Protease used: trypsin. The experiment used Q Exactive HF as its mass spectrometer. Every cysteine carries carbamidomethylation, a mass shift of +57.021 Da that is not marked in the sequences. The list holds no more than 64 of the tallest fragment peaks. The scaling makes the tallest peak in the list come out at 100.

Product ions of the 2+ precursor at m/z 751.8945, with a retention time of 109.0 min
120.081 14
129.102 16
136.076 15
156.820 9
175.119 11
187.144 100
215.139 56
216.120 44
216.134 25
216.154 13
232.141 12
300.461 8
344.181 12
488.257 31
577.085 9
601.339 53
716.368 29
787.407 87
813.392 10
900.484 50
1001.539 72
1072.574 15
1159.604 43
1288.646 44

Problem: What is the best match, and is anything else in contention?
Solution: TLESATLADLGQAGR, confident, 99%

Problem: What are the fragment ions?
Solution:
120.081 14 ?
129.102 16 ?
136.076 15 ?
156.820 9 ?
175.119 11 y1
187.144 100 a2
215.139 56 b2
216.120 44 ?
216.134 25 ?
216.154 13 ?
232.141 12 y2
300.461 8 ?
344.181 12 b3
488.257 31 y5
577.085 9 ?
601.339 53 y6
716.368 29 ?
787.407 87 ?
813.392 10 ?
900.484 50 y9
1001.539 72 y10
1072.574 15 y11
1159.604 43 y12
1288.646 44 y13

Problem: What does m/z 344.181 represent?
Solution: The ion observed at m/z 344.181 is b3. It represents the first 3 residues (TLE), charge 1+.